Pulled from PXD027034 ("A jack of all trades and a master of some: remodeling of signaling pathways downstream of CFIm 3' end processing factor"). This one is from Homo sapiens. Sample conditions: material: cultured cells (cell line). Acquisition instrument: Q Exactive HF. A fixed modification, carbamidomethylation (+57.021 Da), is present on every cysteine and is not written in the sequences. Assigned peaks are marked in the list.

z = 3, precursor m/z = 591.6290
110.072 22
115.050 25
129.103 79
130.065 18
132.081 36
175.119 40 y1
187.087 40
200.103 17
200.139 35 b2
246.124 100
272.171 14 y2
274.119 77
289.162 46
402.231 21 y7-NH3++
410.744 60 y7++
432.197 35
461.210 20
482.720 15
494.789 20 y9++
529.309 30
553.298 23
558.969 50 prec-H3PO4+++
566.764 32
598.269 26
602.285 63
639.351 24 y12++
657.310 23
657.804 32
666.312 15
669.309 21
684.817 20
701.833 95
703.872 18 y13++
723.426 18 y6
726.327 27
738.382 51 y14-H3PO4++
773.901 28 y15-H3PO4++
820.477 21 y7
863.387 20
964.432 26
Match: KAS(ph)ESTTPAPPTPRPR
Posterior probability: 0.95
Share of listed intensity explained: 29%; Backbone bonds with an ion: 8 of 15; Source protein: MICAL-like protein 1 (MICALL1, Q8N3F8); Protein positions: 307-322; Organism: Homo sapiens; Precursor neutral mass: 1771.865 Da